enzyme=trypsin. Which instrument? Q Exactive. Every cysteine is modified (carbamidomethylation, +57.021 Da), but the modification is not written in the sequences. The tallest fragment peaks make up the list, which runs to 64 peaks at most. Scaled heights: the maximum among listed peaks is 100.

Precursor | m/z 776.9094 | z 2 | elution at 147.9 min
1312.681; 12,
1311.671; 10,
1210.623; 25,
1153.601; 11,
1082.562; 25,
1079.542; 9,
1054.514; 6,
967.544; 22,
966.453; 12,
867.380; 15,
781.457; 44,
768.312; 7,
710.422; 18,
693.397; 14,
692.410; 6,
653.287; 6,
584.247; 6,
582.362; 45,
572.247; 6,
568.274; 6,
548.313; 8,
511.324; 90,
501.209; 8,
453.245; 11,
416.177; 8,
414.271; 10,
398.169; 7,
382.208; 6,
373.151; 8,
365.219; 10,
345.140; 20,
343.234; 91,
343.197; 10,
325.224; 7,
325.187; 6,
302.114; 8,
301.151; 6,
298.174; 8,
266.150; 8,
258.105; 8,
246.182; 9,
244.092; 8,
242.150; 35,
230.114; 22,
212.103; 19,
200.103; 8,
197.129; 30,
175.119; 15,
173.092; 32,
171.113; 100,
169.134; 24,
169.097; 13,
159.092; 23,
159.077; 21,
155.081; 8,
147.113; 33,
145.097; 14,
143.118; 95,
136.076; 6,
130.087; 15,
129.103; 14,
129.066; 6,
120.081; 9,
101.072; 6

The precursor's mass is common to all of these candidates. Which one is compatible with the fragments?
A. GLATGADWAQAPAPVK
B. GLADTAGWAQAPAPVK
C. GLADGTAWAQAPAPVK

Option A, GLATGADWAQAPAPVK. Matches among the b and y ions: 16 for A, 12 for B and 12 for C.

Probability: 0.99
Matched peaks: [(101.072, "imm(Q)"), (129.066, "internal GA"), (129.103, "y1-H2O"), (130.087, "y1-NH3"), (143.118, "a2"), (145.097, "internal AT-CO"), (147.113, "y1"), (155.081, "internal AT-H2O"), (159.077, "internal TG"), (159.092, "imm(W)"), (169.097, "internal AP"), (169.134, "internal PV-CO"), (171.113, "b2"), (173.092, "internal AT"), (197.129, "internal PV"), (200.103, "internal AQ"), (212.103, "internal ATG-H2O"), (230.114, "internal ATG"), (242.150, "b3"), (244.092, "internal GAD"), (246.182, "y2"), (266.150, "internal PAP"), (301.151, "internal ATGA"), (302.114, "internal DW"), (325.187, "b4-H2O"), (325.224, "y3-H2O"), (343.197, "b4"), (343.234, "y3"), (345.140, "internal TGAD"), (365.219, "internal PAPV"), (373.151, "internal ADW"), (382.208, "b5-H2O"), (414.271, "y4"), (453.245, "b6-H2O"), (501.209, "internal DWAQ"), (511.324, "y5"), (568.274, "b7-H2O"), (582.362, "y6"), (693.397, "y7-NH3"), (710.422, "y7"), (781.457, "y8"), (967.544, "y9"), (1082.562, "y10"), (1153.601, "y11"), (1210.623, "y12"), (1311.671, "y13"), (1312.681, "y13 isotope")]
Apparently also in the isolation window: AEGAM[+15.9949]LVVDESFDR (2+), giving y1 175.119, y5 653.287, y6 768.312, y7 867.380, y8 966.453, y9 1079.542